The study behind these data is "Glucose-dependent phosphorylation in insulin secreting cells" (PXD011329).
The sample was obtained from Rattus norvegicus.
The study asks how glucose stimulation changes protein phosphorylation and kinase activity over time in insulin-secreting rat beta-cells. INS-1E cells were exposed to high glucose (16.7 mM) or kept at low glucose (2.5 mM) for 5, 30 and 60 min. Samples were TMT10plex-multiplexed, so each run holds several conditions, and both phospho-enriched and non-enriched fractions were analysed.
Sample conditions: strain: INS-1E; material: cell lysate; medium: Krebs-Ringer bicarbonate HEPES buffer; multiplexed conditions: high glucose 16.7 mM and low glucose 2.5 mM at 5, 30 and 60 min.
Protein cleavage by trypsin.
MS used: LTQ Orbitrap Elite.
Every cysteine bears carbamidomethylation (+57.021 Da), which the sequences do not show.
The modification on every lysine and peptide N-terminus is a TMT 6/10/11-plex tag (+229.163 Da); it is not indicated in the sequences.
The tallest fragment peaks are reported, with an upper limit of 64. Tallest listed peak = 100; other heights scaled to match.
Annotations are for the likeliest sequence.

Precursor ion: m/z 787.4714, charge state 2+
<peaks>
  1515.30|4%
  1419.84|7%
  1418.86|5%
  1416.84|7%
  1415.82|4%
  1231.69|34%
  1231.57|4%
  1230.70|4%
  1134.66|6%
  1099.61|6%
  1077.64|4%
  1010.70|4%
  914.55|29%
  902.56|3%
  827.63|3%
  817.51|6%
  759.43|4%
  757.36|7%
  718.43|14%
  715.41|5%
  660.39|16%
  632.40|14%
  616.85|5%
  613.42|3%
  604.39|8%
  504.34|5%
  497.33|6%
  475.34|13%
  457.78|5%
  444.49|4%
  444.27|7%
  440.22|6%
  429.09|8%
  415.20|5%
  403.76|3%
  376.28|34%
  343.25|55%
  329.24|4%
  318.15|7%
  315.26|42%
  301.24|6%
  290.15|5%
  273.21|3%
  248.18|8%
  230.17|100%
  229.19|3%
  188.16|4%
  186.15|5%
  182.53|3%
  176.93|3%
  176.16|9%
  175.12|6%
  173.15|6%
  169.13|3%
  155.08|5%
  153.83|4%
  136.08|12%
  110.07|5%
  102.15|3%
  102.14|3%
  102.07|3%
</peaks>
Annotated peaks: {"y1": 376.28, "y2": 475.34, "y3": 604.39, "y4": 718.43, "y5": 817.51, "y6": 914.55, "y6++": 457.78, "y9": 1231.69, "b1": 343.25, "b3": 497.33, "b4": 660.39, "b8": 1099.61, "a1": 315.26, "a4": 632.40, "int(PG)": 155.08, "int(PGY)": 318.15, "int(PGYP)": 415.20, "int(PVNE)": 440.22, "immonium Y": 136.08, "tag ion": 230.17}
Matches:
#1 LPGYPVNEVK	near certain, 99%
Mods: only the fixed ones
Precursor mass error: +0.1 ppm
Explained intensity: 69%
Bonds covered: 8 of 9